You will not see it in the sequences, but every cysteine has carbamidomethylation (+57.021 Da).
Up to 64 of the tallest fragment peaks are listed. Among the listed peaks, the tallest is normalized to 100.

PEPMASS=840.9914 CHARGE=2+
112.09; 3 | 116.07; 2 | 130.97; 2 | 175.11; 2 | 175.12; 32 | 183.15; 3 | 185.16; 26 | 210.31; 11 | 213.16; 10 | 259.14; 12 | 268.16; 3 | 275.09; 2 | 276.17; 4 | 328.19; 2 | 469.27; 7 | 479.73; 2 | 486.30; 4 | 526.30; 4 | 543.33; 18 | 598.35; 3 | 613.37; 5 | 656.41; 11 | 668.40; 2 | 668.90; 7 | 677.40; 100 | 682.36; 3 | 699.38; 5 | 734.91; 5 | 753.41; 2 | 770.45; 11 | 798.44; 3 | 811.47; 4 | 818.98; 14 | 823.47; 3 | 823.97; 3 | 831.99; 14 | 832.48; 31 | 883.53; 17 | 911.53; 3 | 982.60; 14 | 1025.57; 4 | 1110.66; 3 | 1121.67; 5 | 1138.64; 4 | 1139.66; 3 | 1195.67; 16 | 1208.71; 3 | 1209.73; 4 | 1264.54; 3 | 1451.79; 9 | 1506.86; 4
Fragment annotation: 677.40 y12 2+ | 175.12 y1 | 832.48 precursor-NH3 2+ | 185.16 a2 | 543.33 y5 | 883.53 y8 | 1195.67 b11 | 831.99 precursor-H2O 2+ | 982.60 y9 | 259.14 y2-NH3 | 770.45 y7 | 656.41 y6 | 213.16 b2 | 1451.79 y13-NH3 | 668.90 y12-NH3 2+ | 469.27 y4-NH3 | 734.91 y13 2+ | 1121.67 y10-NH3 | 613.37 y11 2+ | 699.38 b6 | 526.30 y5-NH3 | 276.17 y2 | 486.30 y4 | 1506.86 b14 | 1025.57 b9 | 682.36 b6-NH3 | 798.44 b7 | 268.16 int. LGP | 598.35 b11 2+ | 112.09 immonium R-NH3 | 1208.71 y11-NH3 | 911.53 b8 | 668.40 y12-H2O 2+ | 328.19 b3
Possible peptides:
  VIDQSRVLNLGPITR (99%)
PTMs: none | Molecular formula: C73H129N23O22 | Calculated mass: 1679.9683 Da | Precursor error: -0.0 ppm | Bond coverage: 11 of 14 | Source protein: Uromodulin (UMOD, P07911) | Order not shown by the fragments: V1-I2, S5-R6, P12-I13

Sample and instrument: This sample is of Homo sapiens origin. Fragmentation technique: HCD.